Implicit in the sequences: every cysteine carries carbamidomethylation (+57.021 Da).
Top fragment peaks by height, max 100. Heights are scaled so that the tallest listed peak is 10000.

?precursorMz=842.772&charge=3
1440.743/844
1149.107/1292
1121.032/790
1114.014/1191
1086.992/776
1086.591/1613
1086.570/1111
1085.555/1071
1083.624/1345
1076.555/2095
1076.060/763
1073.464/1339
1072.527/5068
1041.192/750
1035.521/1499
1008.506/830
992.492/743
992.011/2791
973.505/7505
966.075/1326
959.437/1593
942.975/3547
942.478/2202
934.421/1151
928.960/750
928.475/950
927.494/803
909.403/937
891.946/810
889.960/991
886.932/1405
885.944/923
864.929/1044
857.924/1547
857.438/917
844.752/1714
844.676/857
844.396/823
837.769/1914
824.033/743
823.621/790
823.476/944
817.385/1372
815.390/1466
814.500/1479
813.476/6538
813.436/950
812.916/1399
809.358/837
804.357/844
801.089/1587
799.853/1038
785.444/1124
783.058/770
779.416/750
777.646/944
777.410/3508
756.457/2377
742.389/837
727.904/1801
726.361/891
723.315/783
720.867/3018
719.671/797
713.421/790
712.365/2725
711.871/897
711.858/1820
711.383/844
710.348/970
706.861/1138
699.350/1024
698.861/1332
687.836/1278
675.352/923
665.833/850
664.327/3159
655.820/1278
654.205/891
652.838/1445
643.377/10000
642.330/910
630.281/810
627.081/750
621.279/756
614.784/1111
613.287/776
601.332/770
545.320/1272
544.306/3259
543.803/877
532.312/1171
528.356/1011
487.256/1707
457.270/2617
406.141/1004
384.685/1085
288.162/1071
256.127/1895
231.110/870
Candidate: KEPVFNDELPASILCGIVSVKPN, 99%
Modifications: only the fixed ones | Calculated mass: 2525.3200 Da | Explained intensity: 53% | Bonds covered: 13 of 22 | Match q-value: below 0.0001 | Protein match: Flavin-containing monooxygenase 3 (FMO3, P31513)
Ion assignments:
256.127 internal PAS
457.270 y4
487.256 y9²⁺
543.803 y10²⁺
544.306 y5
601.332 b5
643.377 y6
655.820 b12-NH3²⁺
664.327 b12²⁺
711.871 b13-H2O²⁺
712.365 b13-NH3²⁺
720.867 b13²⁺
727.904 y14²⁺
756.457 y7
777.410 b14²⁺
813.476 y8
857.438 b15²⁺
885.944 b16²⁺
942.478 b17²⁺
942.975 b17²⁺ iso1
959.437 b8
973.505 y9
992.011 b18²⁺
1035.521 b19²⁺
1072.527 b9
1076.060 b20-H2O²⁺
1076.555 b20-NH3²⁺
1086.570 y20²⁺
1086.591 y10
1149.107 b21²⁺
1440.743 b13

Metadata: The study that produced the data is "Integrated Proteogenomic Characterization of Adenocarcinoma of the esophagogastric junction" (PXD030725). This sample is of Homo sapiens origin. Sample conditions: material: esophagogastric junction tissue. Proteins were proteolysed with trypsin. Run on autoflex.